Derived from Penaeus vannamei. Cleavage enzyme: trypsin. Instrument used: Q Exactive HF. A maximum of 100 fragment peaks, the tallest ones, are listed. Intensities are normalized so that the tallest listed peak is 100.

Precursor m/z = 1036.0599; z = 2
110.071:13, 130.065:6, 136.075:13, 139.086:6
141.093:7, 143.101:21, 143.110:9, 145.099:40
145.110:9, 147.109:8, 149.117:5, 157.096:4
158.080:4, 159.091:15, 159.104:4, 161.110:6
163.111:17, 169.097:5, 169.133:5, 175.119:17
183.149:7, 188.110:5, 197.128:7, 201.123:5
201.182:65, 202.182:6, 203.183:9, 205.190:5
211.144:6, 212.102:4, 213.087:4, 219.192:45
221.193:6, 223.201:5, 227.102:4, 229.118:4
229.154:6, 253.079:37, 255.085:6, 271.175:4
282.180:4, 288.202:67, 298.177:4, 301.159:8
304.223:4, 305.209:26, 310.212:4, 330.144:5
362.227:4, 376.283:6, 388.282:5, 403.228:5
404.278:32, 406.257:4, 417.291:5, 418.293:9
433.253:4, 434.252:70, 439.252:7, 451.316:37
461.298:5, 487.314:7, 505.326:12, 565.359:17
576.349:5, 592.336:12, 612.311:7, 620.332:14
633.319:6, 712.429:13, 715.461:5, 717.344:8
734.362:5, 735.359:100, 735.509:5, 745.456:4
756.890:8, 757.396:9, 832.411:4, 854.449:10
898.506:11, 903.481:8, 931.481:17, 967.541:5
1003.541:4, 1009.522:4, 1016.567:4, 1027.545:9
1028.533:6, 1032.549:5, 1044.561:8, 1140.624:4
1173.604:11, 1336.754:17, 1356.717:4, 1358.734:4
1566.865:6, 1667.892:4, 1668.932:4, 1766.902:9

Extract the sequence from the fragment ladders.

The precursor has m/z 1036.0599 and charge 2+, which gives a neutral mass of 2070.105 Da.

From the C-terminus, the y series, with water plus one proton (19.018) as its origin:
y1 451.316: +432.298 = K(+304.21)
y2 565.359: +114.043 = N
y3 712.429: +147.070 = F
y4 898.506: +186.077 = W
y5 1027.545: +129.039 = E
y6 1140.624: +113.079 = L/I
y8 1336.754: +196.130 = possibly P + V
Interval from the last y ion to the full peptide (MH+): 734.36 = residues left unassigned

The b-ion series, read from the N-terminus, with a start of 1.007 (one proton):
b1 434.252: +433.245 = E with the terminal +304.21
b2 620.332: +186.080 = W
b3 735.359: +115.027 = D
b4 832.411: +97.052 = P
b5 931.481: +99.070 = V
b6 1044.561: +113.080 = L/I
b7 1173.604: +129.043 = E

Peptide matched to the spectrum: (+304.21)-EWDPVIEWFNK(+304.21), computed mass 2070.104 Da. Note that the steps do not separate L from I.

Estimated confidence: 0.99
Fragment matches: 451.316 y1 | 565.359 y2 | 712.429 y3 | 898.506 y4 | 1027.545 y5 | 1140.624 y6 | 1336.754 y8 | 434.252 b1 | 620.332 b2 | 735.359 b3 | 832.411 b4 | 931.481 b5 | 1044.561 b6 | 1173.604 b7 | 717.344 b3-H2O | 406.257 a1 | 592.336 a2 | 903.481 a5 | 1016.567 a6 | 310.212 internal PVI | 439.252 internal PVIE | 159.091 imm. W | 305.209 whole tag